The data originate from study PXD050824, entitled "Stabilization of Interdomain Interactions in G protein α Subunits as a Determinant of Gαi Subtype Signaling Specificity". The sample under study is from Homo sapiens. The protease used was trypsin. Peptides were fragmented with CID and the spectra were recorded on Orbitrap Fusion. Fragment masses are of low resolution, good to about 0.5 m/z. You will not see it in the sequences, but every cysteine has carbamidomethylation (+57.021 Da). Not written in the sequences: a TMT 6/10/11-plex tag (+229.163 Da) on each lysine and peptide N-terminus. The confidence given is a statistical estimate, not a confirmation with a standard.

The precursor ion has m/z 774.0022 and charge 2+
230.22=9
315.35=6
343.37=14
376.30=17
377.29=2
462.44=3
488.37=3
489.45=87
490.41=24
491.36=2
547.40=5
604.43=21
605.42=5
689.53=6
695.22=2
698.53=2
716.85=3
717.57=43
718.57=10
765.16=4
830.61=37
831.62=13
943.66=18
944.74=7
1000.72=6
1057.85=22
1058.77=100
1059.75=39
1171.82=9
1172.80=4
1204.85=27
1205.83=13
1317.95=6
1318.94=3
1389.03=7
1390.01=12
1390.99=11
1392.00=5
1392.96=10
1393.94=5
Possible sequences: {"LFGGLILDIK": "moderate", "IFGGLILDIK": "very low"}
Leucine and isoleucine cannot be told apart here.
Measured neutral mass: 1545.990 Da
Ions assigned under the best match:
230.22=9 unknown
315.35=6 a1
343.37=14 b1
376.30=17 y1
377.29=2 y1 13C
462.44=3 a2
488.37=3 unknown
489.45=87 y2
490.41=24 b2
491.36=2 b2 13C
547.40=5 b3
604.43=21 y3 or b4
605.42=5 unknown
689.53=6 a5
695.22=2 unknown
698.53=2 unknown
716.85=3 unknown
717.57=43 y4 or b5
718.57=10 unknown
765.16=4 parent-H2O++
830.61=37 y5
831.62=13 y5 13C
943.66=18 b7 or y6
944.74=7 unknown
1000.72=6 y7
1057.85=22 y8
1058.77=100 b8
1059.75=39 b8 13C
1171.82=9 b9
1172.80=4 b9 13C
1204.85=27 y9
1205.83=13 y9 13C
1317.95=6 unknown
1318.94=3 unknown
1389.03=7 unknown
1390.01=12 unknown
1390.99=11 unknown
1392.00=5 unknown
1392.96=10 unknown
1393.94=5 unknown